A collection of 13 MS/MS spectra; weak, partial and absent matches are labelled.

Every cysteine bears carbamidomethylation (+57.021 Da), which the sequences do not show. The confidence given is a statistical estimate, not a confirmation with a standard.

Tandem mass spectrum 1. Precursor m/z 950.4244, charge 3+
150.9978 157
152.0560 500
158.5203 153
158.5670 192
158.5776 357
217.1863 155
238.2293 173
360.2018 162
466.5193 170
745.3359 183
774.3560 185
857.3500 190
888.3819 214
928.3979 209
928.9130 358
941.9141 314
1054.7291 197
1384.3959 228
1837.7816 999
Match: LFM(ox)M(ox)FASPADMTLEWQESGVEGANR (prob. 20%); or LFM(ox)MFASPADM(ox)TLEWQESGVEGANR (prob. 20%); or LFMM(ox)FASPADM(ox)TLEWQESGVEGANR (prob. 20%)
The fragments leave the site open.
Matched peaks under the best match:
y3 360.2018

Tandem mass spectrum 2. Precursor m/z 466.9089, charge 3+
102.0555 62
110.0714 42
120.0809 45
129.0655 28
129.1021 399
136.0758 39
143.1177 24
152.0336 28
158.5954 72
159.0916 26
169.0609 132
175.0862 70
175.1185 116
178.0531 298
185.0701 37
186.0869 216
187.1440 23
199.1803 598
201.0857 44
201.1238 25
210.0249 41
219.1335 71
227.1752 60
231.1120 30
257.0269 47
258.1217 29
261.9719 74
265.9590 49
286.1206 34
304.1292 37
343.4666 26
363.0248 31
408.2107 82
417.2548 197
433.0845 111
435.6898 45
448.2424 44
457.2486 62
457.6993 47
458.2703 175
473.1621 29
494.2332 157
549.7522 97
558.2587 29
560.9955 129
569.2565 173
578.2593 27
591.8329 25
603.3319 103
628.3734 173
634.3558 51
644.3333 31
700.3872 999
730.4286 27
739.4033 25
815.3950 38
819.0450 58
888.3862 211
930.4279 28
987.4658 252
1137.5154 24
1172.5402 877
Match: LIGQGDDPWGGKR (prob. 99%)
Matched peaks:
y6 700.3872
y11 1172.5402
a2 199.1803
y9 987.4658
GQ internal 186.0869
y4 417.2548
y9++ 494.2332
y1 175.1185
y5 603.3319
y10-NH3++ 549.7522
y7++ 408.2107
b2 227.1752
y10++ 558.2587
y11-NH3++ 578.2593
imm. W 159.0916

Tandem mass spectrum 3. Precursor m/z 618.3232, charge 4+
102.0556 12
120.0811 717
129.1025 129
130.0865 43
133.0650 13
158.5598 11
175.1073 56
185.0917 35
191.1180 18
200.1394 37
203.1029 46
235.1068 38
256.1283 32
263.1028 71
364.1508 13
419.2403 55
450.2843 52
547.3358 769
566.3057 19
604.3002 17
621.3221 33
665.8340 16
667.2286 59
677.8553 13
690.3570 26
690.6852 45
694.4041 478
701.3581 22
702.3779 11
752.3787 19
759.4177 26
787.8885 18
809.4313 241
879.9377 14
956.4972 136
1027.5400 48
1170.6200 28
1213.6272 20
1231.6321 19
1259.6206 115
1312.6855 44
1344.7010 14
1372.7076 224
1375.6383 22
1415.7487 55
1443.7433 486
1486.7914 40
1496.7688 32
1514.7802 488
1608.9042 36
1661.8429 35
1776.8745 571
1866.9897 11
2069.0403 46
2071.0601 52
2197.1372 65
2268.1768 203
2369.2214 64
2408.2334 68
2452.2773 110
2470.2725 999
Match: TRGWPETRAALANM(ox)VQAAQNLR (prob. 90%)
Matched peaks:
parent 2470.2725
y21 2369.2214
y13 1415.7487
b19 2069.0403
b19+++ M+1 690.6852
y14 1486.7914
b19+++ 690.3570
y11 1231.6321
y12 1344.7010
imm. E 102.0556

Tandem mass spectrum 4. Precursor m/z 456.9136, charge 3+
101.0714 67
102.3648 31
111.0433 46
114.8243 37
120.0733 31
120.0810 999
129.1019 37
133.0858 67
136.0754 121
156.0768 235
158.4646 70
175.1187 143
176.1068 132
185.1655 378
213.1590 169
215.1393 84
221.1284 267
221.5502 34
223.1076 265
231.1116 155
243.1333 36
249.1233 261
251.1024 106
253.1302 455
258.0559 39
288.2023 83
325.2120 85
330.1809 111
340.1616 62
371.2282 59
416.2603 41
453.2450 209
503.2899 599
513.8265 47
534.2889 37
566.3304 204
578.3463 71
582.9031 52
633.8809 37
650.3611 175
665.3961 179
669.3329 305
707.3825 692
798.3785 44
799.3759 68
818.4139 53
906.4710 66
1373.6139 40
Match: IVSYAQGFSQLR (prob. 99%)
Matched peaks:
imm. F 120.0810
y6 707.3825
y4 503.2899
a2 185.1655
SY-CO internal 223.1076
y5 650.3611
b2 213.1590
y1 175.1187
imm. Y 136.0754
SY internal 251.1024
y2 288.2023
imm. Q 101.0714
y8 906.4710
y7-NH3 818.4139
y3 416.2603
b5 534.2889

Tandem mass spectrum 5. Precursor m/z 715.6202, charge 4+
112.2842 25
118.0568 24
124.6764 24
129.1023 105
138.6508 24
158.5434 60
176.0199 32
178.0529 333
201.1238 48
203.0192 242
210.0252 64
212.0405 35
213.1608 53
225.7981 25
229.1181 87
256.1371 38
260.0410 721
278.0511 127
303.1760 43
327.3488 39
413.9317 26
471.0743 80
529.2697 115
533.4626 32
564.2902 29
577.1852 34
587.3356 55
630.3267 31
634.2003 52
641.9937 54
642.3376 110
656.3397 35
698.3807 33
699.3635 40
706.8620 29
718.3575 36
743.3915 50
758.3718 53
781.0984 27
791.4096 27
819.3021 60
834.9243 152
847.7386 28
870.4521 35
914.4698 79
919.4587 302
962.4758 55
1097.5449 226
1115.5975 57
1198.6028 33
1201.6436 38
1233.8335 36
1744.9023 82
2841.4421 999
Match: QPGVRAPTEPSAGGEVKTPEQLTPEQR (prob. 90%)
Matched peaks:
b9-NH3 919.4587
y9 1097.5449
y15++ 834.9243
y4 529.2697
b18-H2O 1744.9023
b22++ 1115.5975
y18++ 962.4758
y18+++ 641.9937
b16-H2O++ 758.3718
y6 743.3915
y2 303.1760
y4-H2O++ 256.1371
y16++ 870.4521
y10 1198.6028
y5 630.3267

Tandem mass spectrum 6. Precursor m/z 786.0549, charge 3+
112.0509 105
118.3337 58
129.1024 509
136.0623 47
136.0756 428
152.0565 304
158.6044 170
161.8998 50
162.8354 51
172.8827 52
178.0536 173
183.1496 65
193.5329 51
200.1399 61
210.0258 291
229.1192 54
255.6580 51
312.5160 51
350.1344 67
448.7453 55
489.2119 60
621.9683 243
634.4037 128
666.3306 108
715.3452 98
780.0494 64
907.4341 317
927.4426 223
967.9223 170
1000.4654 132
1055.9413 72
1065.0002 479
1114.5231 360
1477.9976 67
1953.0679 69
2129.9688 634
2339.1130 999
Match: KVEADCRATLGEVGNAEHMLR (prob. 90%)
Matched peaks:
y19++ 1065.0002
y20++ 1114.5231
y16++ 907.4341
y8 927.4426
y18++ 1000.4654
b13++ 715.3452
parent-H2O+++ 780.0494

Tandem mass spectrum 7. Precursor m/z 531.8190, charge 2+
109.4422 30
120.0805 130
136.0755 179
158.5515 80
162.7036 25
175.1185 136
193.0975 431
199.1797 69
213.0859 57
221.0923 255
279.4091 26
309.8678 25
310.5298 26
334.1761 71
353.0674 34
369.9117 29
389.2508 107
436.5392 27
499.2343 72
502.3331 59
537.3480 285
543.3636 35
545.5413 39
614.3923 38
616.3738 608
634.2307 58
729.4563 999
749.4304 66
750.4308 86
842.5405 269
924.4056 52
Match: GYILNLTIR (prob. 99%)
Matched peaks:
y6 729.4563
y5 616.3738
a2 193.0975
y7 842.5405
b2 221.0923
imm. Y 136.0755
y1 175.1185
y3 389.2508
b3 334.1761
y4 502.3331

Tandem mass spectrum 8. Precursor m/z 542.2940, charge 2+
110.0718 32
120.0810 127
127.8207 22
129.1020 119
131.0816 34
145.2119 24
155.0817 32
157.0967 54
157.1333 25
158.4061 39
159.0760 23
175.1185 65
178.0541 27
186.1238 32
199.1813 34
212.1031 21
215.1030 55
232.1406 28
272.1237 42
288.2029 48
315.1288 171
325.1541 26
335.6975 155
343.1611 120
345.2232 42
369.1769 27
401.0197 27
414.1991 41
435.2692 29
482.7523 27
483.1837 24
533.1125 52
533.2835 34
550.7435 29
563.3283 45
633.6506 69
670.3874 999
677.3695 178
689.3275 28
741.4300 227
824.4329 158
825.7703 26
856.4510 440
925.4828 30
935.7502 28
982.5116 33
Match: AGVDAPIDIGR (prob. 99%)
Matched peaks:
y6 670.3874
y8 856.4510
y7 741.4300
y6++ 335.6975
b4 343.1611
GV-CO internal 129.1020
y1 175.1185
VD internal 215.1030
GV internal 157.0967
y3 345.2232
GVD internal 272.1237
b5 414.1991
parent-H2O++ 533.2835
y2 232.1406
b4-H2O 325.1541

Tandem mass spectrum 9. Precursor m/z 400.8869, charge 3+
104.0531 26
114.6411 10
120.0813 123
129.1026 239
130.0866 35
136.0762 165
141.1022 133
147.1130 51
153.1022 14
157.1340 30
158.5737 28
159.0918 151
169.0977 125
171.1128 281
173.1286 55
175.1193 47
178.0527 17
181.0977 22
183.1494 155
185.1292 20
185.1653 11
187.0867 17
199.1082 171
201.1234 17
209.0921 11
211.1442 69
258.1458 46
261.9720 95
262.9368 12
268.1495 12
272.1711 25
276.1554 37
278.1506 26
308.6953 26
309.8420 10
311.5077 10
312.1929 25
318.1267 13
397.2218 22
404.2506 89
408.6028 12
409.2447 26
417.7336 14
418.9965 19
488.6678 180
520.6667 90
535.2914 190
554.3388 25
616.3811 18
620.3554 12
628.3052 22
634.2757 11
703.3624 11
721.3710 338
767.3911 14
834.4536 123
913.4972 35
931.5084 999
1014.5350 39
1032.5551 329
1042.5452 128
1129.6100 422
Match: APTPLWMKEK (prob. 99%)
Matched peaks:
y7 931.5084
y9 1129.6100
y5 721.3710
y8 1032.5551
PT-CO internal 171.1128
y1-H2O 129.1026
y4 535.2914
PT internal 199.1082
PL-CO internal 183.1494
imm. W 159.0918
a2 141.1022
b2 169.0977
y6 834.4536
y3 404.2506
PL internal 211.1442
y1 147.1130
y2-H2O 258.1458
y2 276.1554
y1-NH3 130.0866
y7-H2O 913.4972
PTPL internal 409.2447
imm. M 104.0531
TPL internal 312.1929
PT-H2O internal 181.0977
PLW internal 397.2218
y6++ 417.7336
WM internal 318.1267
y4++ 268.1495
y5-H2O 703.3624

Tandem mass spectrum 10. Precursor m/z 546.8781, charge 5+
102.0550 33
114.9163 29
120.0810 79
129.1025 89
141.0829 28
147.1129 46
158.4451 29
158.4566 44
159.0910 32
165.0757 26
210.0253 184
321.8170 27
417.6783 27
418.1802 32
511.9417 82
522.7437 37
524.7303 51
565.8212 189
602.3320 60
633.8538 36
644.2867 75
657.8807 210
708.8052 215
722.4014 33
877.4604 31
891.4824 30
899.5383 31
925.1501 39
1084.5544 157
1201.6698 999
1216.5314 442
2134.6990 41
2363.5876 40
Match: AGTHDSHGAPLGDAEIALTREQLGWK (prob. 90%)
Matched peaks:
y10 1201.6698
b13 1216.5314
b15++ 708.8052
y11++ 657.8807
y9++ 565.8212
y1-H2O 129.1025
b14++ 644.2867
y1 147.1129
b11++ 522.7437
imm. E 102.0550
y12++ 722.4014
imm. W 159.0910
y16-H2O++ 891.4824
b9++ 417.6783

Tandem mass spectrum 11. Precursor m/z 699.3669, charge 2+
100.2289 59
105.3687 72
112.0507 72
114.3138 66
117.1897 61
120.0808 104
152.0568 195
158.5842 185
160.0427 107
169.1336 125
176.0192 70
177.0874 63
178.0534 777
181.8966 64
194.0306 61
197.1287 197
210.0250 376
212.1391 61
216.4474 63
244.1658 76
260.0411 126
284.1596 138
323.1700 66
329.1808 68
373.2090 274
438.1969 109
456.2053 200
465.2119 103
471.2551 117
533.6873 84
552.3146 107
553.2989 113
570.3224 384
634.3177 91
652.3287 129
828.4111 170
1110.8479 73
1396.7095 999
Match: QITQVPQETPVSA (prob. 90%)
Matched peaks:
b5 570.3224
y4 373.2090
y8 828.4111
b4 471.2551
b5-NH3 553.2989
b5-H2O 552.3146
y2 177.0874

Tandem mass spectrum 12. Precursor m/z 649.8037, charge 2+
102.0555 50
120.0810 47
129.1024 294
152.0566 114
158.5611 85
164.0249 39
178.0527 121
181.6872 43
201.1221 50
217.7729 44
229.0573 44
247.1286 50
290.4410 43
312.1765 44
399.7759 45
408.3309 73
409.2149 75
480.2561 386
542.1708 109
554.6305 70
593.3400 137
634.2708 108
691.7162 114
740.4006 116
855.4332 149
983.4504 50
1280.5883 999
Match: QGEEDFLAFSR (prob. 99%)
Matched peaks:
y4 480.2561
y7 855.4332
y5 593.3400
y6 740.4006
b5-NH3 542.1708
y3 409.2149
imm. E 102.0555
imm. F 120.0810

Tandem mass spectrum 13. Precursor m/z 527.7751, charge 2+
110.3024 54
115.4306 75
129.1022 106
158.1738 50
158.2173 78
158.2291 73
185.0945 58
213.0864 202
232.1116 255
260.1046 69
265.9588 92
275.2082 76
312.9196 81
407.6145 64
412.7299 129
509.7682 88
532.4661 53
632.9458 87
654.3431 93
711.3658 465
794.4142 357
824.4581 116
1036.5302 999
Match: ETLGSYEKK (prob. 99%)
Matched peaks:
y6 711.3658
b2-H2O 213.0864
y7++ 412.7299
y7 824.4581
y1-H2O 129.1022
y5 654.3431
y2 275.2082

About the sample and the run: Sample: Escherichia coli. The study asks which proteins localize E. coli mRNAs to the cell poles. Polar transcripts tagged with MS2 binding sites, or an untagged binding-site control, were expressed in a minicell-producing strain. Proteins bound to MS2-GFP were pulled down from purified minicells with anti-GFP and identified by LC-MS/MS. The proteins underwent trypsin digestion. Acquisition was done on Q Exactive Plus. These are deconvoluted peaks, so an ion of higher charge, the precursor included, can appear at its 1+ m/z.